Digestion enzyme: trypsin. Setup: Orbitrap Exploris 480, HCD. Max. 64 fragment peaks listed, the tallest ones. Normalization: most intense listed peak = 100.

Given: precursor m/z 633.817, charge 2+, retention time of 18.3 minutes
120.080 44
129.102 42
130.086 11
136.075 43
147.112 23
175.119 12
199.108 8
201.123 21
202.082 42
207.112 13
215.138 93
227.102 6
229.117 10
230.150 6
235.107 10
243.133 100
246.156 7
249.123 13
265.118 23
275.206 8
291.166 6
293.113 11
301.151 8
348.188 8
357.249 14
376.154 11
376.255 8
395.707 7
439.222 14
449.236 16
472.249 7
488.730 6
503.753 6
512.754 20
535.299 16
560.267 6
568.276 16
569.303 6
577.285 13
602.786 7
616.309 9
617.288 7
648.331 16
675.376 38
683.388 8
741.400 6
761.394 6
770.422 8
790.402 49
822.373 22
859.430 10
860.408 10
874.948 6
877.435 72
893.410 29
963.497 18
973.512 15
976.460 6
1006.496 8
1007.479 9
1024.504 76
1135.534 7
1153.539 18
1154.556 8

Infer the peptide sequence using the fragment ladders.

The precursor ion (m/z 633.817, charge 2+) has a neutral mass of 1265.619 Da.

y series, read from the C-terminus, starting from water plus a proton (19.018):
y1 147.112: +128.094 = K
y2 275.206: +128.094 = K
y3 376.255: +101.049 = T
y? 675.376: +299.121 = an unread stretch
y? 790.402: +115.026 = maybe D
y? 877.435: +87.033 = S
y? 1024.504: +147.069 = F
y? 1153.539: +129.035 = E
Whole peptide (MH+) minus the last y ion: 113.09 = L/I

Together the steps give LEFS(115.026 Da)(299.121 Da)TKK, with each open stretch written as its mass. L is written for L/I.

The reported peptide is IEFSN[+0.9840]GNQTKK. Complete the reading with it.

N[+0.9840] accounts for the 115.026 gap (calc. 115.027).
GNQ accounts for the 299.121 gap (calc. 299.123).
Calculated mass 1265.625 Da; observed 1265.619 Da.

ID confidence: 99%
Marked peaks: 243.133 (b2), 215.138 (a2), 1024.504 (y9), 877.435 (y8), 790.402 (y7), 120.080 (immonium F), 129.102 (y1-H2O), 675.376 (y6), 147.112 (y1), 512.754 (y9 2+), 1153.539 (y10), 568.276 (y10-H2O 2+), 439.222 (y8 2+), 207.112 (internal FS-CO), 130.086 (y1-NH3), 235.107 (internal FS), 859.430 (y8-H2O), 860.408 (y8-NH3), 1007.479 (y9-NH3), 1006.496 (y9-H2O), 376.255 (y3), 275.206 (y2), 472.249 (internal NQTK), 1135.534 (y10-H2O), 395.707 (y7 2+), 503.753 (y9-H2O 2+), 230.150 (internal TK)